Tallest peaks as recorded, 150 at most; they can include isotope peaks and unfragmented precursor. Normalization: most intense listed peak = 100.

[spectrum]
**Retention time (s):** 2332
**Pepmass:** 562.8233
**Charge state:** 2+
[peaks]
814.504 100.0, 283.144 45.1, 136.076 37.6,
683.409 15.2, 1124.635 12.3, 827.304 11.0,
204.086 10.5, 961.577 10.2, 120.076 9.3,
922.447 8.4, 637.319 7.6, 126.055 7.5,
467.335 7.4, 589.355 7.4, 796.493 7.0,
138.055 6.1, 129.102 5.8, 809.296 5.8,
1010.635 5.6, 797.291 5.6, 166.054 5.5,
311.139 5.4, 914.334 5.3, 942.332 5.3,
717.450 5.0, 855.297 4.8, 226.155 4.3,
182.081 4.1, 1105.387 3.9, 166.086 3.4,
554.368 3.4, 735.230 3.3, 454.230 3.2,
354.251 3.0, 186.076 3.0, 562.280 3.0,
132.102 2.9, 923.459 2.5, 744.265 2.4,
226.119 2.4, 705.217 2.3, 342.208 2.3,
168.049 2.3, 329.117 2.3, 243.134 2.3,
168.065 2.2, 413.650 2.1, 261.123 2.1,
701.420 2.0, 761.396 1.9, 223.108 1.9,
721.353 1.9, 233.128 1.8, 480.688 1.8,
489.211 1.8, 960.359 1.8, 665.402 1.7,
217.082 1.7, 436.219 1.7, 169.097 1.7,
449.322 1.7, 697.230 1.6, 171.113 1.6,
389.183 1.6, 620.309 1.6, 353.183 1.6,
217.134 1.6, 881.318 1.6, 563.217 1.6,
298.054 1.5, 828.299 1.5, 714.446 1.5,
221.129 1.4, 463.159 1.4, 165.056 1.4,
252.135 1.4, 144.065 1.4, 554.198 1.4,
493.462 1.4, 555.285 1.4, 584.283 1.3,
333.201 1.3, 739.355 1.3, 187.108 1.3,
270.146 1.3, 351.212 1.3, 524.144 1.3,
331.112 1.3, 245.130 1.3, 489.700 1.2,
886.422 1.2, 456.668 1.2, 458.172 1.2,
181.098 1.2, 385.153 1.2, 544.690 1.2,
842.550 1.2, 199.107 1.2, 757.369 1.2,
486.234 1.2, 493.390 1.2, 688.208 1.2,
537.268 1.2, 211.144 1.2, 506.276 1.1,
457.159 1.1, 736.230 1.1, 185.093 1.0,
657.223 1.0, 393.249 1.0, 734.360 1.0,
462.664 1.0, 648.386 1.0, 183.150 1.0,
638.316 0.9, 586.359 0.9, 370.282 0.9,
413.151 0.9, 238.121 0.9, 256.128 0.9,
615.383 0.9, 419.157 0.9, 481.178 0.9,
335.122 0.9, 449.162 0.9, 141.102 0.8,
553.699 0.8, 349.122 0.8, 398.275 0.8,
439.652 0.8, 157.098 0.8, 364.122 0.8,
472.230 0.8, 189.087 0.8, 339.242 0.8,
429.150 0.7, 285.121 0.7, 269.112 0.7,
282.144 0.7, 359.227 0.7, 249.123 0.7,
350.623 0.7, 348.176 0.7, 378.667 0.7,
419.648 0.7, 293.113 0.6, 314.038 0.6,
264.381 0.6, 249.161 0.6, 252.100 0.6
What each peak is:
132.10	y1 +L
348.18	y3 +SE
589.36	y5 +KI
717.45	y6 +K
359.23	y6 2+
814.50	y7 +P
961.58	y8 +F
311.14	b2 +YF
243.13	y2-H2O
796.49	y7-H2O
283.14	a2
1124.64	p
189.09	internal SE-CO
217.08	internal SE
217.13	internal FP-CO
226.16	internal PK
245.13	internal FP
354.25	internal PKK
370.28	internal KKI
467.34	internal PKKI
554.37	internal PKKIS
683.41	internal PKKISE
136.08	immonium Y
Match: YFPKKISEL 99%
Molecular formula: C55H85N11O14
Monoisotopic mass: 1123.6277 Da
Intensity explained: 51%
Bond coverage: 6 of 8
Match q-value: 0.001
Observed mass: 1123.632 Da

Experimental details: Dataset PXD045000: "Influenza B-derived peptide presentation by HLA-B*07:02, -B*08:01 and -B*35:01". The sample comes from Homo sapiens. Recorded for this sample: strain: C1R.B*35:01; material: B-lymphoblastoid cells; genotype: transfected with HLA-B*35:01; treatment: uninfected; extract: HLA class I peptides immunopurified with W6/32 antibody; fraction: pool 9. Peptides analyzed as is, no protease digest. What were the spectra measured on? Q Exactive.